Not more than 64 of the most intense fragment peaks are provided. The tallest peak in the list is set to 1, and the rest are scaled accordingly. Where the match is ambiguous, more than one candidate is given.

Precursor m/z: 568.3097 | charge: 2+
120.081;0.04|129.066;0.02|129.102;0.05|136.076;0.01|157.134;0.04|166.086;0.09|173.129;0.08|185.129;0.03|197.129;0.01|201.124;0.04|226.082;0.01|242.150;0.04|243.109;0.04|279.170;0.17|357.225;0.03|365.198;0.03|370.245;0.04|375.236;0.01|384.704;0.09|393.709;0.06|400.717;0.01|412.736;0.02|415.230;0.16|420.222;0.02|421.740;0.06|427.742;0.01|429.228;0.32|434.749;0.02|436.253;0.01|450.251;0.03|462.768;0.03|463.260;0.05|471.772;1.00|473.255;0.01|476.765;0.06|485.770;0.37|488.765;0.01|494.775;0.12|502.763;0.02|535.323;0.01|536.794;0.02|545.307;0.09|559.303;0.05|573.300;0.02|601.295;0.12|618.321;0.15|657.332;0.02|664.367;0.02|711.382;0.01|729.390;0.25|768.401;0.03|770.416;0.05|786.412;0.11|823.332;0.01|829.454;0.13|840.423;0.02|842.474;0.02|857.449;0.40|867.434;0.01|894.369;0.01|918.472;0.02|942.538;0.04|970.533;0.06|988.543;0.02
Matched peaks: imm(F) at 120.081, int GA at 129.066, int AL-CO at 157.134, y1 at 166.086, a2 at 173.129, int AL at 185.129, b2 at 201.124, int GAL at 242.150, y2 at 279.170, b3 at 357.225, b6++ at 365.198, int KGAL at 370.245, b7-H2O++ at 384.704, b7++ at 393.709, b8-H2O++ at 420.222, b8++ at 429.228, b9-H2O++ at 476.765, b9++ at 485.770, y5 at 535.323, precursor-H2O++ at 559.303, a5 at 573.300, b5 at 601.295, y6 at 664.367, b6-H2O at 711.382, b6 at 729.390, b7-H2O at 768.401, b7 at 786.412, a8 at 829.454, b8-NH3 at 840.423, b8 at 857.449, y8-NH3 at 918.472, a9 at 942.538, b9 at 970.533
Proposed sequence: SLRDEKGALF
P(correct): 99%
Also possible: none
Calculated mass: 1134.6033 Da | Precursor mass error: +1.3 ppm | Matched intensity: 57% | Neutral mass: 1134.605 Da

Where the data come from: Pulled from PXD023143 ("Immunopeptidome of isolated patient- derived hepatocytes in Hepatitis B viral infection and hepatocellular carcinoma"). The biological source of the sample is Homo sapiens. The sample: extract: HLA-I bound peptides (immunoprecipitation). The samples were not digested with a protease. These are HCD spectra acquired on Orbitrap Fusion Lumos.